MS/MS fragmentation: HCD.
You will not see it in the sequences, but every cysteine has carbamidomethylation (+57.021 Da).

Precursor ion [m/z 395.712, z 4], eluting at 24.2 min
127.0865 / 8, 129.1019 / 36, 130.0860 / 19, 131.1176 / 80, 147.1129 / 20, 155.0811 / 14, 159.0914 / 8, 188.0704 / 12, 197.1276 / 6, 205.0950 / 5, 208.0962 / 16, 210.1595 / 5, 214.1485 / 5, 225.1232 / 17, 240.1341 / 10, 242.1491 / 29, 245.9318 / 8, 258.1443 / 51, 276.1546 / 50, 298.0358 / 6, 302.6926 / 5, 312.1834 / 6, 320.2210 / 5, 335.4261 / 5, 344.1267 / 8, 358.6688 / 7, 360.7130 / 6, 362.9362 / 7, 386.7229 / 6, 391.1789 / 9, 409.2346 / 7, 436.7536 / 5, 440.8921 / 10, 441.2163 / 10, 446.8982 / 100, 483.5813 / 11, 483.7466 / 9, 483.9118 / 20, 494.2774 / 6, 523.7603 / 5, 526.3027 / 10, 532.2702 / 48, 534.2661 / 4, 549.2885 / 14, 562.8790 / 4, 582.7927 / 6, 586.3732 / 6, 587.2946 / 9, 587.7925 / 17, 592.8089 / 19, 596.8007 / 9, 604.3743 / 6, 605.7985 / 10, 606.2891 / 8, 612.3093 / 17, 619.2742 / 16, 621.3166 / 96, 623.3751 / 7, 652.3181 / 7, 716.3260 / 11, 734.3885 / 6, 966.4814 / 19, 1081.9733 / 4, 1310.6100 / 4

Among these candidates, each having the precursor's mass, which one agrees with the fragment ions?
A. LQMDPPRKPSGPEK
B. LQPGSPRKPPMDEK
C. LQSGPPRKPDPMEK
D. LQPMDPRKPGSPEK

B fits best. Looking at matched b and y ions, we get 4 for A, 11 for B, 8 for C and 5 for D.

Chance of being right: 99%
Assigned peaks: int. PG-CO 127.0865; y1-H2O 129.1019; y1-NH3 130.0860; y1 147.1129; int. PG 155.0811; b2-NH3 225.1232; b2 242.1491; y2-H2O 258.1443; y2 276.1546; y12++++ 335.4261; int. PMD 344.1267; y6++ 358.6688; y3 391.1789; y12+++ 446.8982; y9++ 549.2885; y10++ 592.8089; y11-H2O++ 612.3093; y5 619.2742; y11++ 621.3166; y6 716.3260